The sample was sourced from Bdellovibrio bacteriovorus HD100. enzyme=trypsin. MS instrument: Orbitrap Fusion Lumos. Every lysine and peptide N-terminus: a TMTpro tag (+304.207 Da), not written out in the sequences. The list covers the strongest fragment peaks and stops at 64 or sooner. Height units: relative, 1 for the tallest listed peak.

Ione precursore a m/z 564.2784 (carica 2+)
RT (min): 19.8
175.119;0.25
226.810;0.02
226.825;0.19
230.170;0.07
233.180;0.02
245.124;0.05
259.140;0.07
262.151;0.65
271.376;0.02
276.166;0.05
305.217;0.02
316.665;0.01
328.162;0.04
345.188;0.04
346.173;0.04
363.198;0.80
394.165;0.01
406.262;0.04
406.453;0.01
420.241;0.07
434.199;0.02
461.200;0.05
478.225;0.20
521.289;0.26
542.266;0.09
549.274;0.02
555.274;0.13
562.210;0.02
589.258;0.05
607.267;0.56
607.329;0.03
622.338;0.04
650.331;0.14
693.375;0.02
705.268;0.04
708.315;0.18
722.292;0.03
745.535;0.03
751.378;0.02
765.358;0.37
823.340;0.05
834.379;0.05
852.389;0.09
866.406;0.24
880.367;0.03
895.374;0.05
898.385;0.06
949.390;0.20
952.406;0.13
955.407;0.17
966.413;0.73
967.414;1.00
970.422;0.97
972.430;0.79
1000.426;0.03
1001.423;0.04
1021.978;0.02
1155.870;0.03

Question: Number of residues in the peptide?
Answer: 7 amino acid residues.

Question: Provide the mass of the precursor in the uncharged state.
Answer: Mass (neutral) 1126.542 Da, computed as (m/z − 1.00728) × 2.

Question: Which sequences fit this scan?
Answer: TDEDSTR
Estimated confidence: 0.99

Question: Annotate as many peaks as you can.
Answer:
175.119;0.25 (y1)
226.810;0.02 (unknown)
226.825;0.19 (unknown)
230.170;0.07 (unknown)
233.180;0.02 (unknown)
245.124;0.05 (unknown)
259.140;0.07 (y2-NH3)
262.151;0.65 (unknown)
271.376;0.02 (unknown)
276.166;0.05 (y2)
305.217;0.02 (unknown)
316.665;0.01 (unknown)
328.162;0.04 (unknown)
345.188;0.04 (y3-H2O)
346.173;0.04 (y3-NH3)
363.198;0.80 (y3)
394.165;0.01 (unknown)
406.262;0.04 (b1)
406.453;0.01 (unknown)
420.241;0.07 (unknown)
434.199;0.02 (unknown)
461.200;0.05 (y4-NH3)
478.225;0.20 (y4)
521.289;0.26 (b2)
542.266;0.09 (unknown)
549.274;0.02 (unknown)
555.274;0.13 (parent-H2O++)
562.210;0.02 (unknown)
589.258;0.05 (y5-H2O)
607.267;0.56 (y5)
607.329;0.03 (unknown)
622.338;0.04 (a3)
650.331;0.14 (b3)
693.375;0.02 (unknown)
705.268;0.04 (y6-NH3)
708.315;0.18 (unknown)
722.292;0.03 (y6)
745.535;0.03 (unknown)
751.378;0.02 (unknown)
765.358;0.37 (b4)
823.340;0.05 (unknown)
834.379;0.05 (b5-H2O)
852.389;0.09 (b5)
866.406;0.24 (unknown)
880.367;0.03 (unknown)
895.374;0.05 (unknown)
898.385;0.06 (unknown)
949.390;0.20 (unknown)
952.406;0.13 (unknown)
955.407;0.17 (unknown)
966.413;0.73 (unknown)
967.414;1.00 (unknown)
970.422;0.97 (unknown)
972.430;0.79 (unknown)
1000.426;0.03 (unknown)
1001.423;0.04 (unknown)
1021.978;0.02 (unknown)
1155.870;0.03 (unknown)

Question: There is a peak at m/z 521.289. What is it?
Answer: The annotation at m/z 521.289 is b2, which stands for the first 2 residues (TD), charge 1+.

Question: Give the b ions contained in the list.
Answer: b1, b2, b3, b4 and b5.